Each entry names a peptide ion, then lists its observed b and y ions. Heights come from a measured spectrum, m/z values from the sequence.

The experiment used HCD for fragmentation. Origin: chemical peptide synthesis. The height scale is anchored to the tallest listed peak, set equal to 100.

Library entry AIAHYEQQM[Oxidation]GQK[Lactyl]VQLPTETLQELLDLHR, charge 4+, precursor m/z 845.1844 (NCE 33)
1. 175.119 <27> [y1]
2. 185.128 <7> [b2]
3. 256.166 <2> [b3]
4. 312.178 <21> [y2]
5. 393.224 <16> [b4]
6. 407.198 <7> [b7++]
7. 425.262 <40> [y3]
8. 471.227 <12> [b8++]
9. 512.283 <3> [y8++]
10. 522.282 <3> [y13+++]
11. 540.289 <40> [y4]
12. 544.745 <13> [b9++]
13. 556.288 <17> [b5]
14. 568.825 <5> [y9++]
15. 573.256 <7> [b10++]
16. 619.349 <4> [y10++]
17. 637.285 <5> [b11++]
18. 653.373 <36> [y5]
19. 671.335 <3> [b17+++]
20. 683.870 <5> [y11++]
21. 685.330 <24> [b6]
22. 734.394 <6> [y12++]
23. 737.343 <38> [b12++]
24. 766.457 <41> [y6]
25. 782.920 <100> [y13++]
26. 786.877 <3> [b13++]
27. 813.389 <32> [b7]
28. 839.462 <36> [y14++]
29. 850.907 <3> [b14++]
30. 895.500 <57> [y7]
31. 903.491 <8> [y15++]
32. 907.449 <4> [b15++]
33. 941.448 <37> [b8]
34. 953.026 <11> [y16++]
35. 1023.558 <62> [y8]
36. 1041.524 <2> [y25+++]
37. 1053.084 <7> [y17++]
38. 1088.483 <19> [b9]
39. 1136.642 <27> [y9]
40. 1145.504 <11> [b10]
41. 1145.624 <3> [y19++]
42. 1237.690 <31> [y10]
43. 1273.563 <39> [b11]
44. 1366.733 <15> [y11]
45. 1467.780 <13> [y12]
46. 1473.679 <5> [b12]
47. 1564.833 <80> [y13]
48. 1572.748 <5> [b13]
49. 1677.917 <9> [y14]
50. 1805.976 <3> [y15]
51. 1813.890 <3> [b15]

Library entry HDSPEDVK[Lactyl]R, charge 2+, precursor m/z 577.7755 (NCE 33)
1. 175.119 <19> [y1]
2. 253.093 <92> [b2]
3. 340.125 <19> [b3]
4. 341.127 <4> [b6++]
5. 375.235 <3> [y2]
6. 408.217 <6> [y6++]
7. 474.303 <27> [y3]
8. 566.221 <2> [b5]
9. 589.330 <10> [y4]
10. 681.247 <7> [b6]
11. 718.373 <5> [y5]
12. 780.316 <4> [b7]
13. 815.426 <67> [y6]
14. 902.458 <100> [y7]
15. 1017.485 <75> [y8]

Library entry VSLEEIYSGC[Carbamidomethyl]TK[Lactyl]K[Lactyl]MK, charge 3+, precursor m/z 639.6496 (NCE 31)
1. 147.113 <100> [y1]
2. 187.108 <41> [b2]
3. 278.153 <43> [y2]
4. 339.696 <1> [y4++]
5. 390.220 <17> [y5++]
6. 429.234 <17> [b4]
7. 478.269 <68> [y3]
8. 498.746 <20> [y7++]
9. 558.277 <25> [b5]
10. 623.794 <1> [y9++]
11. 671.361 <32> [b6]
12. 678.385 <51> [y4]
13. 744.857 <1> [y11++]
14. 779.433 <67> [y5]
15. 809.379 <2> [y12++]
16. 834.424 <13> [b7]
17. 865.921 <4> [y13++]
18. 885.918 <2> [b14++]
19. 921.456 <8> [b8]
20. 978.478 <5> [b9]
21. 996.485 <23> [y7]
22. 1246.581 <1> [y9]

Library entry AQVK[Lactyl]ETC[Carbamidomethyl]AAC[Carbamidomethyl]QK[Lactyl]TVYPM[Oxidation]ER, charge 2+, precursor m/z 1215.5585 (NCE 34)
1. 175.119 <16> [y1]
2. 200.103 <67> [b2]
3. 299.171 <16> [b3]
4. 304.162 <9> [y2]
5. 499.287 <16> [b4]
6. 548.250 <100> [y4]
7. 628.330 <9> [b5]
8. 711.313 <74> [y5]
9. 810.381 <13> [y6]
10. 911.429 <29> [y7]
11. 1111.545 <10> [y8]

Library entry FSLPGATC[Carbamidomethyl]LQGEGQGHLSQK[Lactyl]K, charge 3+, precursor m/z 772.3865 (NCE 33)
1. 147.113 <32> [y1]
2. 235.108 <76> [b2]
3. 347.229 <56> [y2]
4. 406.735 <11> [y6++]
5. 435.246 <7> [y7++]
6. 475.287 <14> [y3]
7. 527.786 <23> [y9++]
8. 562.320 <85> [y4]
9. 592.307 <8> [y10++]
10. 620.818 <29> [y11++]
11. 675.404 <53> [y5]
12. 684.847 <14> [y12++]
13. 741.389 <25> [y13++]
14. 812.462 <24> [y6]
15. 820.878 <6> [b16++]
16. 869.484 <57> [y7]
17. 935.957 <15> [y17++]
18. 947.466 <4> [b9]
19. 997.543 <6> [y8]
20. 1054.564 <58> [y9]
21. 1183.607 <16> [y10]
22. 1240.628 <100> [y11]
23. 1368.687 <22> [y12]
24. 1446.668 <5> [b14]
25. 1481.771 <17> [y13]
26. 1640.749 <9> [b16]

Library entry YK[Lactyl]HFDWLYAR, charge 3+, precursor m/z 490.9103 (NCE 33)
1. 175.119 <58> [y1]
2. 246.156 <19> [y2]
3. 364.187 <5> [b2]
4. 382.174 <15> [b5++]
5. 409.219 <100> [y3]
6. 501.246 <27> [b3]
7. 522.303 <48> [y4]
8. 708.383 <18> [y5]
9. 763.341 <24> [b5]
10. 823.410 <5> [y6]
11. 949.420 <10> [b6]
12. 970.478 <7> [y7]

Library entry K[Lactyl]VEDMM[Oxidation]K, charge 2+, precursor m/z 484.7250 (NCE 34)
1. 147.113 <57> [y1]
2. 294.148 <24> [y2]
3. 300.192 <17> [b2]
4. 425.189 <28> [y3]
5. 429.234 <10> [b3]
6. 540.216 <17> [y4]
7. 544.261 <9> [b4]
8. 669.258 <100> [y5]
9. 768.327 <34> [y6]

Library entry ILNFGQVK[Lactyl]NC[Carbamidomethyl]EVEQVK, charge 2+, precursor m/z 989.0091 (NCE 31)
1. 147.113 <72> [y1]
2. 227.175 <52> [b2]
3. 246.181 <24> [y2]
4. 341.218 <100> [b3]
5. 374.240 <34> [y3]
6. 503.282 <28> [y4]
7. 545.308 <11> [b5]
8. 602.351 <11> [y5]
9. 673.367 <7> [b6]
10. 802.393 <9> [b13++]
11. 1005.467 <3> [y8]
12. 1205.583 <4> [y9]
13. 1304.651 <1> [y10]
14. 1489.732 <3> [y12]

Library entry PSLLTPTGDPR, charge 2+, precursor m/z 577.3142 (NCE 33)
1. 175.119 <10> [y1]
2. 185.092 <10> [b2]
3. 272.172 <100> [y2]
4. 298.176 <20> [b3]
5. 387.199 <1> [y3]
6. 411.260 <6> [b4]
7. 512.308 <5> [b5]
8. 545.268 <1> [y5]
9. 642.321 <26> [y6]
10. 743.368 <17> [y7]
11. 856.452 <10> [y8]
12. 882.457 <4> [b9]
13. 969.536 <5> [y9]
14. 1056.568 <6> [y10]

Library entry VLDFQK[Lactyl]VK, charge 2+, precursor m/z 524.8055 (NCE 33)
1. 147.113 <13> [y1]
2. 213.160 <20> [b2]
3. 246.181 <7> [y2]
4. 328.187 <9> [b3]
5. 361.216 <1> [y5++]
6. 446.297 <20> [y3]
7. 574.356 <10> [y4]
8. 603.314 <2> [b5]
9. 721.424 <31> [y5]
10. 803.430 <2> [b6]
11. 836.451 <100> [y6]
12. 949.535 <28> [y7]

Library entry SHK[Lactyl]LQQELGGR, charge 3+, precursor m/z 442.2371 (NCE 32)
1. 145.085 <1> [y3++]
2. 175.119 <21> [y1]
3. 201.627 <9> [y4++]
4. 213.111 <4> [b3++]
5. 225.098 <32> [b2]
6. 232.140 <8> [y2]
7. 269.653 <3> [b4++]
8. 289.162 <100> [y3]
9. 333.682 <22> [b5++]
10. 394.206 <1> [y7++]
11. 397.711 <8> [b6++]
12. 402.246 <89> [y4]
13. 425.214 <70> [b3]
14. 462.233 <4> [b7++]
15. 518.775 <1> [b8++]
16. 531.289 <43> [y5]
17. 538.298 <47> [b4]
18. 659.347 <23> [y6]
19. 666.357 <21> [b5]
20. 787.406 <2> [y7]
21. 794.416 <6> [b6]
22. 900.490 <1> [y8]
23. 923.458 <6> [b7]
24. 1036.542 <1> [b8]
25. 1093.564 <1> [b9]